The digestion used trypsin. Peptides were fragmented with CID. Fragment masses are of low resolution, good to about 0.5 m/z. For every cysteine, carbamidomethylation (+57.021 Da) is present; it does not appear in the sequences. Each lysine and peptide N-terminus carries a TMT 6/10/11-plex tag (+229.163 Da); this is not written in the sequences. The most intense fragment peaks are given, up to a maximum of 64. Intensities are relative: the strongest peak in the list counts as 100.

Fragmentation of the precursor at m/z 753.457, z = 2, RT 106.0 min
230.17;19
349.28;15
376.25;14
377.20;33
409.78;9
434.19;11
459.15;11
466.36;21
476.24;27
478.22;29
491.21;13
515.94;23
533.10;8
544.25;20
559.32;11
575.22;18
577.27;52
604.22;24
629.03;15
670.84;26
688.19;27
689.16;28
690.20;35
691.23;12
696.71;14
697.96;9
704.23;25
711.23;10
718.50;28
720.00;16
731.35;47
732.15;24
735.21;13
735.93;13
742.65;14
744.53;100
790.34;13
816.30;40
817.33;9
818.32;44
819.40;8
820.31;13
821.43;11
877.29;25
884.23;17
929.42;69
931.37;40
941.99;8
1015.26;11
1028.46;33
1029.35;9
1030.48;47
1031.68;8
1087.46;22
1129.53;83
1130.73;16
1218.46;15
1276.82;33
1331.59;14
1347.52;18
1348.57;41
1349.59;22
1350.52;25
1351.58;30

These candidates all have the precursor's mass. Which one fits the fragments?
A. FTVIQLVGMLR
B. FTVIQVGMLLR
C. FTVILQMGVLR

A fits best.

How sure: confident, 99%
Annotation: p-H2O++ = 744.53, y10 = 1129.53, y8 = 929.42, b3 = 577.27, b7 = 1030.48, b5 = 818.32, y7 = 816.30, b6 = 931.37, b4 = 690.20, b1 = 377.20, y9 = 1028.46, b2 = 478.22, y4 = 476.24, y6 = 688.19, b8 = 1087.46, y5 = 575.22, b9 = 1218.46, a1 = 349.28, b10 = 1331.59, b4 M+1 = 691.23, y4-NH3 = 459.15, b3-H2O = 559.32, y9 M+1 = 1029.35, y7 M+1 = 817.33, b5 M+1 = 819.40